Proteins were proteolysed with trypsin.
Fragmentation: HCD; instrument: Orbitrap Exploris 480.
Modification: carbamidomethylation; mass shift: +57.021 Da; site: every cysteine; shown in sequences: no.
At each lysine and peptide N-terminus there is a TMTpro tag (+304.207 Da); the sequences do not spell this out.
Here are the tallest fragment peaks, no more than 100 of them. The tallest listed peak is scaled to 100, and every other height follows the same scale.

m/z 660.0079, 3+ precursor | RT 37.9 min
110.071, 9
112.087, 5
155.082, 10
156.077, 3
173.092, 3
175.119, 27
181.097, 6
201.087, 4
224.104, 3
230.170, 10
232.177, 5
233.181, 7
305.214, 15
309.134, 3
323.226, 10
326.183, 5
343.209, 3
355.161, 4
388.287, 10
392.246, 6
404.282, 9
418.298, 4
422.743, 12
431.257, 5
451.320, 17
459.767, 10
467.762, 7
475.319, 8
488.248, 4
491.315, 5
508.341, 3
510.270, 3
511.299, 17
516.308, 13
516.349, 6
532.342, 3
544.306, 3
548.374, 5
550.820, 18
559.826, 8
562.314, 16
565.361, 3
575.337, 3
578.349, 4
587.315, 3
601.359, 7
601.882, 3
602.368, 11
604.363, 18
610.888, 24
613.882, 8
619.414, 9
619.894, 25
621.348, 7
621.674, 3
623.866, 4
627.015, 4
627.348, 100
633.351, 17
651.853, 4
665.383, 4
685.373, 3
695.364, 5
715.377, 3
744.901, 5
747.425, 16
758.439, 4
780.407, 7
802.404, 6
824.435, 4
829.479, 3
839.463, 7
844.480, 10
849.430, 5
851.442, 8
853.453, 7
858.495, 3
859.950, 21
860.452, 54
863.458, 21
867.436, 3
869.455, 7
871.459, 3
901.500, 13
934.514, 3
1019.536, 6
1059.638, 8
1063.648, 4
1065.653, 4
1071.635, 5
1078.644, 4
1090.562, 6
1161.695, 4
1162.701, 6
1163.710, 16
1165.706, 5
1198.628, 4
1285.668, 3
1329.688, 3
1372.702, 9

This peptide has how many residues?
The peptide is 16 residues long.

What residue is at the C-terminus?
Arginine, written R.

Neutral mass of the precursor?
That works out to 1977.002 Da: (m/z − 1.00728) × 3.

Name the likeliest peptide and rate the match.
1) SVSSDS[Phospho]LGPPRPAPAR [near certain, 99%]

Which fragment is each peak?
imm R-NH3 112.09, y_1 175.12, cleaved tag 305.21, y_3-NH3 326.18, y_3 343.21, b_1 392.25, y_8-NH3 2+ 422.74, y_8 2+ 431.26, y_9 2+ 459.77, b_2 491.32, y_5 511.30, y_10 2+ 516.31, y_11-H3PO4 2+ 550.82, b_3 578.35, precursor-H3PO4 3+ 627.35, y_13-H3PO4 2+ 651.85, b_4 665.38, b_11-H3PO4 2+ 685.37, y_14-H3PO4 2+ 695.36, y_15-H3PO4 2+ 744.90, y_7-NH3 747.43, b_5 780.41, y_8-NH3 844.48, b_6-H3PO4 849.43, y_9-NH3 901.50, b_8-H3PO4 1019.54

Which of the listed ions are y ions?
y1, y3, y5, y8, y9 and y10.